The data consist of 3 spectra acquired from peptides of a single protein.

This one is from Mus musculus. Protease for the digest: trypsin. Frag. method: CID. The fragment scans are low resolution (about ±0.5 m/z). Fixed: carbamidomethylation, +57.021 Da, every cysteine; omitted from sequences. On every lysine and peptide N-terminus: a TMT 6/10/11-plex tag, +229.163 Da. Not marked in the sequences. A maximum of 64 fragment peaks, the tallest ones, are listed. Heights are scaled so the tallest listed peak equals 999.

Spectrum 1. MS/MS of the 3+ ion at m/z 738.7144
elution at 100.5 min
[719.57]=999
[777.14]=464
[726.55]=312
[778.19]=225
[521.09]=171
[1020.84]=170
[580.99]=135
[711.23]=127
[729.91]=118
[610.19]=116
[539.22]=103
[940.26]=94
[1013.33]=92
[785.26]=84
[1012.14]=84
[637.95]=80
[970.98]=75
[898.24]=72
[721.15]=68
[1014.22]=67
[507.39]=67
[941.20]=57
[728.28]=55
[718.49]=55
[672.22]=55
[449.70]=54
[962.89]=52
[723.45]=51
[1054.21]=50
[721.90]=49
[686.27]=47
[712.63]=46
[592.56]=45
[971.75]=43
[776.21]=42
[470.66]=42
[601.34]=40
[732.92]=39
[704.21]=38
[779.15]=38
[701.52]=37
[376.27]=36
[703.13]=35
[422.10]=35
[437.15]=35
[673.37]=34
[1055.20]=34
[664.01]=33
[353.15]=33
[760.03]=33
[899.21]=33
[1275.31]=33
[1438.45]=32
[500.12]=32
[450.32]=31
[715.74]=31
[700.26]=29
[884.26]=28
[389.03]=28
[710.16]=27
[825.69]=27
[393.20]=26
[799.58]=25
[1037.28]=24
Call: EALELLDFNYPDQYVR (confident, 99%)
Marked peaks: 389.03 y6^2+, 437.15 y3, 470.66 y7^2+, 580.99 b8^2+, 601.34 y9^2+, 672.22 b4, 710.16 b10-18^2+, 719.57 b10^2+, 777.14 y6, 778.19 y6 iso1, 785.26 b5, 940.26 y7, 941.20 y7 iso1, 970.98 b14^2+, 1013.33 b7, 1014.22 b7 iso1, 1020.84 b15^2+, 1037.28 y8-17, 1054.21 y8, 1055.20 y8 iso1

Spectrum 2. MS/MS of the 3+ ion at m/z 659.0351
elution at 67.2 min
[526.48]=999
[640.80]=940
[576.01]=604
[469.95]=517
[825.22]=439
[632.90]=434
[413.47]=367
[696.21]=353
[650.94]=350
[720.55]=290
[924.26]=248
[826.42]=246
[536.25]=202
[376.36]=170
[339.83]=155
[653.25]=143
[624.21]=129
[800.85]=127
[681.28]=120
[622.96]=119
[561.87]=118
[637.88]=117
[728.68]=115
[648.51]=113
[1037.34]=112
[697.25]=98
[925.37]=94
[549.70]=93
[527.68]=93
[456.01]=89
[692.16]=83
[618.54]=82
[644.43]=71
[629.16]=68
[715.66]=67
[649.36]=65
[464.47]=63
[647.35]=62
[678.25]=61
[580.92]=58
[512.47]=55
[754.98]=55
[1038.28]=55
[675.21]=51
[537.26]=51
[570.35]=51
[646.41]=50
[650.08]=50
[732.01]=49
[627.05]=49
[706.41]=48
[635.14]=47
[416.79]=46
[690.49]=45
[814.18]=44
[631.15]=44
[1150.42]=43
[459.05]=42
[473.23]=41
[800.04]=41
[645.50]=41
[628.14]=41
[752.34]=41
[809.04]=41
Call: TLPHFILVECCK (confident, 99%)
Marked peaks: 339.83 b4^2+, 376.36 y1, 413.47 b5^2+ or y4^2+, 469.95 b6^2+, 526.48 b7^2+, 536.25 y2, 537.26 y2 iso1, 576.01 b8^2+ or y7^2+, 640.80 b9^2+, 653.25 precursor-18^3+, 696.21 y3, 697.25 y3 iso1, 720.55 b10^2+, 800.85 b11^2+, 825.22 y4, 826.42 y4 iso1, 924.26 y5, 925.37 y5 iso1, 1037.34 y6, 1038.28 y6 iso1

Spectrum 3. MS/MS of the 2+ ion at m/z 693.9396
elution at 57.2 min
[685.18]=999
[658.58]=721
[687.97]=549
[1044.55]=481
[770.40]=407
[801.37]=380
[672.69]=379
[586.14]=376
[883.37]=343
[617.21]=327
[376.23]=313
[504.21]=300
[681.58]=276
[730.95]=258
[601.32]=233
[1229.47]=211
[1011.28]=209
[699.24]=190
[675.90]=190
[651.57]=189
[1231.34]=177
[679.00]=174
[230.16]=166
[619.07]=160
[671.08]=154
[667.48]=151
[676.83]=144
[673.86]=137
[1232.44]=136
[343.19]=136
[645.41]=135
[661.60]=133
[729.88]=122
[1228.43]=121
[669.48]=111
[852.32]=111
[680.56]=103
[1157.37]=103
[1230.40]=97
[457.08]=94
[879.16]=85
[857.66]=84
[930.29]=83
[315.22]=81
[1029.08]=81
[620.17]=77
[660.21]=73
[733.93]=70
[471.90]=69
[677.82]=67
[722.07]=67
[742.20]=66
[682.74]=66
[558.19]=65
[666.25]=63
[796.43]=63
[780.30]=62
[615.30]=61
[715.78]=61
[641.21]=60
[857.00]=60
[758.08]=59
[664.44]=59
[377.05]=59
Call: INELAIQK (confident, 99%)
Marked peaks: 315.22 a1, 343.19 b1, 376.23 y1, 377.05 y1 iso1, 457.08 b2, 504.21 y2, 558.19 a3, 586.14 b3, 617.21 y3, 685.18 precursor-18^2+, 699.24 b4, 770.40 b5, 801.37 y5, 883.37 b6, 930.29 y6, 1044.55 y7

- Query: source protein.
  Phosphatidylinositol 4,5-bisphosphate 3-kinase catalytic subunit beta isoform (Pik3cb, Q8BTI9).

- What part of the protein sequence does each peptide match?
  INELAIQK (217-224), TLPHFILVECCK (271-282), EALELLDFNYPDQYVR (599-614).

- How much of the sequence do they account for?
  36 of 1064 residues covered (3%).